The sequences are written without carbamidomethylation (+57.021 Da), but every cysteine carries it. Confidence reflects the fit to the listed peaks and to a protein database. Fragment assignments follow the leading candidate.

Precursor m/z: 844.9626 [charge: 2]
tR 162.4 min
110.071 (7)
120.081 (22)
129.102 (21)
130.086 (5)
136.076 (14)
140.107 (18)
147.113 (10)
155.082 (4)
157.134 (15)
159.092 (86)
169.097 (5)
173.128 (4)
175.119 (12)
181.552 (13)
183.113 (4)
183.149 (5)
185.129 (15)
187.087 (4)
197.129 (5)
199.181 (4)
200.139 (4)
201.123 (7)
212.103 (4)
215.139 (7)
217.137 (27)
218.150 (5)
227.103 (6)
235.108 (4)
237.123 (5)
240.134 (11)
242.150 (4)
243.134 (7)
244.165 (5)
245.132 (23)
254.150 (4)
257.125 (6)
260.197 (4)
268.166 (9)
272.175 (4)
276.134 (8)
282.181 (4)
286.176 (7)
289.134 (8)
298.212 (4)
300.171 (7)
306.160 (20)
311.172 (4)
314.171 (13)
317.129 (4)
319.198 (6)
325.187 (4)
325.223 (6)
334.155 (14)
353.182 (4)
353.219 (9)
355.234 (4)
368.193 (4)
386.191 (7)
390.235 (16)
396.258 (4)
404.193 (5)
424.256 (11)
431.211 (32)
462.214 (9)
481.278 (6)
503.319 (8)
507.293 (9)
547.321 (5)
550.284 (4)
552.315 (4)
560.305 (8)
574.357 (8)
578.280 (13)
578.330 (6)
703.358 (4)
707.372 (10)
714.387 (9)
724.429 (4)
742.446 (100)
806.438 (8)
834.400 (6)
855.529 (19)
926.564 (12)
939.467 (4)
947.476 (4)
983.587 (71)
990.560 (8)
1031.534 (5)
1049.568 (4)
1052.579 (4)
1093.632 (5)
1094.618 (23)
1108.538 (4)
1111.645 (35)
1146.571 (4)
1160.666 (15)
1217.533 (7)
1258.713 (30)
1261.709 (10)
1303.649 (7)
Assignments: 120.081 is imm. F, 129.102 is y1-H2O, 130.086 is y1-NH3, 147.113 is y1, 157.134 is AI-CO internal, 159.092 is imm. W, 169.097 is PA internal, 185.129 is AI internal, 200.139 is y2-H2O, 201.123 is y2-NH3, 217.137 is a2, 218.150 is y2, 240.134 is PAA internal, 242.150 is GAI internal, 245.132 is b2, 257.125 is QGA internal, 268.166 is IAT-H2O internal, 272.175 is LW-CO internal, 276.134 is FQ internal, 282.181 is AIP internal, 286.176 is IAT internal, 300.171 is LW internal, 306.160 is WF-CO internal, 319.198 is y3, 334.155 is WF internal, 353.219 is AIPA internal, 390.235 is y4, 404.193 is FQGA internal, 424.256 is PAAIA internal, 431.211 is b3, 462.214 is WFQ internal, 503.319 is y5, 547.321 is y12-H2O++, 550.284 is a4, 574.357 is y6, 578.280 is b4, 714.387 is y14-NH3++, 724.429 is y8-H2O, 742.446 is y8, 834.400 is b7, 855.529 is y9, 926.564 is y10, 947.476 is b8, 983.587 is y11, 1093.632 is y12-H2O, 1094.618 is y12-NH3, 1111.645 is y12, 1258.713 is y13
Top hit: MLWFQGAIPAAIATAK
Posterior probability: 0.99
Intensity explained: 70%; Backbone bonds with an ion: 13 of 15; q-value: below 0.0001; Neutral mass: 1687.911 Da; Order not shown by the fragments: M1-L2, P9-A10

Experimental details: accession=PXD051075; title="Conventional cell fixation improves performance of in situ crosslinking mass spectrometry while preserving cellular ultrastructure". Species in the dataset: Escherichia coli and Homo sapiens. Sample conditions: strain: A549; material: cells; treatment: no fixation; dose: 1 mM labeling reagent; time: 30 min labeling; medium: Ham's F-12K with 10% FBS. Digestion enzyme: trypsin. Measured on Orbitrap Eclipse (HCD).